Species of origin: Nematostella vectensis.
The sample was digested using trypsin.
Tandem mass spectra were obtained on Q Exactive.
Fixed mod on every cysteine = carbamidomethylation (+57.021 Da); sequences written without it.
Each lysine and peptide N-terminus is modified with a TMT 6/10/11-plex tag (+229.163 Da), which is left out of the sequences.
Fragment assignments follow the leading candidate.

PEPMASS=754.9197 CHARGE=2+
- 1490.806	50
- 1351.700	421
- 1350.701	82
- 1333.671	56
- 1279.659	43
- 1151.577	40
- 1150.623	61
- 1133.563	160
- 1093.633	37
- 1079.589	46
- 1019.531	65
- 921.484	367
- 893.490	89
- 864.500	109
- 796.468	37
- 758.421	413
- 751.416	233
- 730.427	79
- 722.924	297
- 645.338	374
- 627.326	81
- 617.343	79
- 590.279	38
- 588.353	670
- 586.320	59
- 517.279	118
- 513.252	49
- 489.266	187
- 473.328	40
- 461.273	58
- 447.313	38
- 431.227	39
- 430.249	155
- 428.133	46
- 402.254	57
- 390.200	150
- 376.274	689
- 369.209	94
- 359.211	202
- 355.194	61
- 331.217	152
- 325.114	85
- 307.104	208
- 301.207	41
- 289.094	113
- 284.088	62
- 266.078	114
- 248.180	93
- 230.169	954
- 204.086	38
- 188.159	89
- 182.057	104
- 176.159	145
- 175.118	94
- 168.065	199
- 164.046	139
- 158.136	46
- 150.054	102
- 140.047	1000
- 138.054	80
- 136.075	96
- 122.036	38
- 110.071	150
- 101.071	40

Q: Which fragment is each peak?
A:
230.17  cleaved tag
376.27  y1+
588.35  y3+
758.42  b5+
645.34  b4+
921.48  b6+
751.42  y4+
359.21  b1+
1133.56  b8+
430.25  b2+
331.22  a1+
517.28  b3+
864.50  y5+
136.08  immonium Y
893.49  a6+
627.33  b4-H2O+
617.34  a4+
730.43  a5+
1150.62  y8+
402.25  a2+
1079.59  y7+
101.07  immonium Q

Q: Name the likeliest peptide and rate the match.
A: EASQLYPDK [99%]

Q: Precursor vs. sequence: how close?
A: The error is -2.6 ppm, given a calculated m/z of 754.9217.